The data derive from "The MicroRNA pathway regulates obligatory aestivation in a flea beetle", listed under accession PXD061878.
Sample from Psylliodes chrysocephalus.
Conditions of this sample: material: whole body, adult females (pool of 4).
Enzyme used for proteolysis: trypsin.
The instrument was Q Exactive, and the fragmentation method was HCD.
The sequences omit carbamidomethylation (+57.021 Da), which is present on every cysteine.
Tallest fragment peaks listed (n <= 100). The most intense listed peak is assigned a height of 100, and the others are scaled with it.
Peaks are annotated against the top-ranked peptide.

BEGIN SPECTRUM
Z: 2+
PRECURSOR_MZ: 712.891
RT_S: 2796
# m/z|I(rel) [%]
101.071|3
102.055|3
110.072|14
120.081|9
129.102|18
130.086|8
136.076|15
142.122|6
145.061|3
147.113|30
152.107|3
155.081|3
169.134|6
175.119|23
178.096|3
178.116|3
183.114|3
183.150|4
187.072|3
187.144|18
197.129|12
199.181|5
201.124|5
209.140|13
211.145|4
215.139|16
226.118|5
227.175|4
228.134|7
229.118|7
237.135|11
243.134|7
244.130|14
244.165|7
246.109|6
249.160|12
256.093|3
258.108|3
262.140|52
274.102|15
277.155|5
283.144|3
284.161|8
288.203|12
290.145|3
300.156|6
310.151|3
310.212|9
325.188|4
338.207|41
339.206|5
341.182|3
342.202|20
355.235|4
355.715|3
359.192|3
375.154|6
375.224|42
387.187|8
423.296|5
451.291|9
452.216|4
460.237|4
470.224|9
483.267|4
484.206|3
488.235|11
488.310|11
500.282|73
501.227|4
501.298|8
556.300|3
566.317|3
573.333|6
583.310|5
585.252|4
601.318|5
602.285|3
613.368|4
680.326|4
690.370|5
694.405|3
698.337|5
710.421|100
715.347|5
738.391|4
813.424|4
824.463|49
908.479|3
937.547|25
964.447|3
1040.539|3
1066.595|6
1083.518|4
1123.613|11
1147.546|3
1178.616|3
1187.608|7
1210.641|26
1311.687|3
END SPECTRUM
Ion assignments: 175.119 y1; 290.145 y2; 500.282 y4; 613.368 y5; 710.421 y6; 355.715 y6++; 824.463 y7; 937.547 y8; 1066.595 y9; 1123.613 y10; 1210.641 y11; 1311.687 y12; 215.139 b2; 359.192 b4; 488.235 b5; 601.318 b6; 197.129 b2-H2O; 284.161 b3-H2O; 341.182 b4-H2O; 470.224 b5-H2O; 583.310 b6-H2O; 698.337 b7-NH3; 908.479 b9-NH3; 187.144 a2; 460.237 a5; 145.061 internal SG; 183.150 internal PI-CO; 187.072 internal GE; 201.124 internal LD-CO; 211.145 internal PI; 228.134 internal LN; 229.118 internal LD; 243.134 internal EL; 246.109 internal TSG; 256.093 internal SGE-H2O; 274.102 internal SGE; 300.156 internal GEL; 325.188 internal LNP; 375.154 internal TSGE; 387.187 internal SGEL; 102.055 imm. E
Assignment: LTSGELNPIPLDR [99%]
Modified residues: none
Cleavages seen: 11 of 12
Protein match: PROP1-like PPR domain-containing protein (PSYICH_LOCUS3063, A0A9P0CKM2)
Measured neutral mass: 1423.767 Da